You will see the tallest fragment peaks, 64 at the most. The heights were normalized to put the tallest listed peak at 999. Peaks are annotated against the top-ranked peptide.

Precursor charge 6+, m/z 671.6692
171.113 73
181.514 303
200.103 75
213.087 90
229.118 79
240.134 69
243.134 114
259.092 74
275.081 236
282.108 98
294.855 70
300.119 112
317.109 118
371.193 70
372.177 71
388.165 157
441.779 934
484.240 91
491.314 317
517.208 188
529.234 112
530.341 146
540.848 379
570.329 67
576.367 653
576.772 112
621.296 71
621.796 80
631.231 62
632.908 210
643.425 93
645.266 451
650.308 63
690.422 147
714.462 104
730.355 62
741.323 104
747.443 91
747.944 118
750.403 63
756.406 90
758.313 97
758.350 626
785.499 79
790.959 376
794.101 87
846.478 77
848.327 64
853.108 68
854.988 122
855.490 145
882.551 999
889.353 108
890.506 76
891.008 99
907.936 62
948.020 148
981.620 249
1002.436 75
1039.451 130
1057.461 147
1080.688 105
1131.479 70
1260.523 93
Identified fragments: {"530.34": "y(5)", "643.43": "y(6)", "714.46": "y(7)", "785.50": "y(8)", "882.55": "y(9)", "441.78": "y(9)^2", "294.86": "y(9)^3", "981.62": "y(10)", "491.31": "y(10)^2", "1080.69": "y(11)", "540.85": "y(11)^2", "576.37": "y(12)^2", "632.91": "y(13)^2", "690.42": "y(14)^2", "747.44": "y(15)^2", "790.96": "y(16)^2", "854.99": "y(17)^2", "570.33": "y(17)^3", "890.51": "y(18)^2", "948.02": "y(19)^2", "275.08": "b(2)", "388.17": "b(3)", "517.21": "b(4)", "645.27": "b(5)", "758.35": "b(6)", "1057.46": "b(9)", "846.48": "y(17)-NH3^2", "741.32": "b(6)-NH3", "1039.45": "b(9)-H2O", "730.36": "a(6)", "171.11": "internal AV", "200.10": "internal AQ", "213.09": "internal PD", "229.12": "internal LD", "240.13": "internal PAA", "243.13": "internal LE", "259.09": "internal EE", "282.11": "internal PDS-H2O", "300.12": "internal PDS", "317.11": "internal SND", "371.19": "internal LEQ", "372.18": "internal LEE", "484.24": "internal PDSLA", "747.94": "y(15)^2 M+1", "855.49": "y(17)^2 M+1", "891.01": "y(18)^2 M+1"}
Match: NC[Carbamidomethyl]LEQLPDSLAGC[Carbamidomethyl]GMLEELDAQSNDLAVVPAALGGLKR (confidence 0.99)
Modifications: carbamidomethylation on C2 and carbamidomethylation on C13
Precursor mass error: +0.3 ppm
Bond coverage: 21 of 37
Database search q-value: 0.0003
Organism: Chlamydomonas reinhardtii
Neutral mass: 4023.972 Da
Stretches of unproven order: N1-C2, P7-S9, L10-L19, G34-R38

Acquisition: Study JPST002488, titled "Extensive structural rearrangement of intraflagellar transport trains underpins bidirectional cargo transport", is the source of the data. Organism: Chlamydomonas reinhardtii. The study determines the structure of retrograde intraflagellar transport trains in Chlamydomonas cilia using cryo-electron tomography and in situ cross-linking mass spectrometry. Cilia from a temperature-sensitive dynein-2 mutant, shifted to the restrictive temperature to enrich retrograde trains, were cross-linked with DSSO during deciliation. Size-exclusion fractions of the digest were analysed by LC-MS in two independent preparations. Experimental condition: strain: CC-4422 (dhc1b-3, mt+); genotype: dhc1b-3 temperature-sensitive dynein-2 heavy chain mutant; material: cilia; treatment: 34 °C for 10 hours, in situ DSSO cross-linking; medium: Tris-acetate-phosphate (TAP); extract: DSSO cross-linked peptides, size exclusion chromatography fraction; fraction: SEC B2. For digestion, trypsin was used. The mass spectrometer was Orbitrap Eclipse.